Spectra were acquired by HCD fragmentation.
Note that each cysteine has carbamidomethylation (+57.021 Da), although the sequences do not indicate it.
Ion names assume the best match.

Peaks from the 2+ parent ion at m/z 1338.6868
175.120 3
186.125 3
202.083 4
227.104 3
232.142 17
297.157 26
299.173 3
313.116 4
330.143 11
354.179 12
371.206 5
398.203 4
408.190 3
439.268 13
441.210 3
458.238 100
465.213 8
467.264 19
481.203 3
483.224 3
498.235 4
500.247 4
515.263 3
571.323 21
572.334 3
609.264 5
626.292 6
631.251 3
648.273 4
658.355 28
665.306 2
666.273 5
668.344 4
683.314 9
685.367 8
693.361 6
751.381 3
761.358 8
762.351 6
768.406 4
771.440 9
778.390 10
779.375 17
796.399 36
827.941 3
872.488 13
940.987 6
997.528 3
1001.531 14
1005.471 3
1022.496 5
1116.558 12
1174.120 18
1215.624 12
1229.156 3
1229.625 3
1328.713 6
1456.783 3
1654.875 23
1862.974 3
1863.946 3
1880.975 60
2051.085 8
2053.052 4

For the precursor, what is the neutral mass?
(m/z − 1.00728) × 2 = 2675.359 Da.

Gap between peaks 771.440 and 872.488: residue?
The observed gap, 101.048, agrees with the residue mass of threonine (T), 101.048.

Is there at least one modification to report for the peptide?
No reportable modification.

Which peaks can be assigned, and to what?
175.12 = y1+; 232.14 = y2+; 458.24 = y4+; 571.32 = y5+; 658.36 = y6+; 771.44 = y7+; 872.49 = y8+; 1001.53 = y9+; 1116.56 = y10+; 1215.62 = y11+; 1328.71 = y12+; 1456.78 = y13+; 1654.88 = y15+; 827.94 = y15++; 1880.98 = y17+; 940.99 = y17++; 997.53 = y18++; 2051.09 = y19+; 1174.12 = y22++; 202.08 = b2+; 330.14 = b3+; 498.24 = b5+; 626.29 = b6+; 683.31 = b7+; 796.40 = b8+; 1022.50 = b10+; 441.21 = y4-NH3+; 1862.97 = y17-H2O+; 1863.95 = y17-NH3+; 1229.63 = y23-NH3++; 313.12 = b3-NH3+; 481.20 = b5-NH3+; 609.26 = b6-NH3+; 665.31 = b7-H2O+; 778.39 = b8-H2O+; 779.38 = b8-NH3+; 1005.47 = b10-NH3+; 768.41 = a8+; 227.10 = internal-PE; 297.16 = internal-QPA; 299.17 = internal-QGL; 354.18 = internal-PAQG; 467.26 = internal-PAQGL

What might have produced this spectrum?
SNQPAQGLPEPTQIVDETLSLPEGR
Match confidence: 0.99
Next best: -

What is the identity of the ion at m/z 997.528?
The ion observed at m/z 997.528 is y18++. It represents the last 18 residues (LPEPTQIVDETLSLPEGR), charge 2+.